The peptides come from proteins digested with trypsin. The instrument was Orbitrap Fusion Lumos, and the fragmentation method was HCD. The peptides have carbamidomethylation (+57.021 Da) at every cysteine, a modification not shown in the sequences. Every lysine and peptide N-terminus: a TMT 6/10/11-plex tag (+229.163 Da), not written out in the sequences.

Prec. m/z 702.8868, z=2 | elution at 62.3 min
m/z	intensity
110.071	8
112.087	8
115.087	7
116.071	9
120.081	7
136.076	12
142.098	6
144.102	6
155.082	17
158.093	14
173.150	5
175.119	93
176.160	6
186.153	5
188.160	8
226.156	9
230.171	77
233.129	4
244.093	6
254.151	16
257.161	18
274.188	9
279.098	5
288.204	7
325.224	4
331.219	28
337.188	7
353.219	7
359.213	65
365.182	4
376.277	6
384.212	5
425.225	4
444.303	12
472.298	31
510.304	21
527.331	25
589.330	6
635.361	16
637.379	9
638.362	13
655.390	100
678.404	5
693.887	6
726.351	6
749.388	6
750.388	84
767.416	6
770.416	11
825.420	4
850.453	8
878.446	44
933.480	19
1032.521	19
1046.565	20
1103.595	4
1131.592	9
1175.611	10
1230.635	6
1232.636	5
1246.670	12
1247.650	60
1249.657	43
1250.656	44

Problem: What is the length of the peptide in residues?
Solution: Number of residues: 10.

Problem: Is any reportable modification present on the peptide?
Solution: Negative.

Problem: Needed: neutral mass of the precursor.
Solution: The calculation (m/z − 1.00728) × 2 returns 1403.759 Da.

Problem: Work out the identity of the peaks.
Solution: {"y1 +R": 175.12, "y2 +V": 274.19, "y5 +PGV": 527.33, "y6 +Q": 655.39, "y7 +D": 770.42, "y8 +Y": 933.48, "y9 +I": 1046.57, "b1 +E": 359.21, "b2 +I": 472.30, "b3 +Y": 635.36, "b4 +D": 750.39, "b5 +Q": 878.45, "b7 +PG": 1032.52, "b8 +V": 1131.59, "y1-NH3": 158.09, "y2-NH3": 257.16, "y5-NH3": 510.30, "y6-NH3": 638.36, "a1": 331.22, "a2": 444.30, "a5": 850.45, "a8": 1103.60, "precursor-H2O++": 693.89, "internal-PG": 155.08, "internal-DQ": 244.09, "internal-PGV": 254.15, "internal-YD": 279.10, "internal-PGVV": 353.22, "imm R-NH3": 112.09, "imm Y": 136.08, "tag ion": 230.17}

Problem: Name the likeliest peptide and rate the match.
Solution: EIYDQPGVVR (high)

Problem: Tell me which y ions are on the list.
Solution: y1, y2, y5, y6, y7, y8 and y9.

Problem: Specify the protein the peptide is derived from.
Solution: Glutamine--fructose-6-phosphate aminotransferase [isomerizing] (glmS, Q31QV3), residues 265 to 274.

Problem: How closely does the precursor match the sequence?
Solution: Against the calculated m/z of 702.8879, the error is -1.5 ppm.

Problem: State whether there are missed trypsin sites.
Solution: None were missed.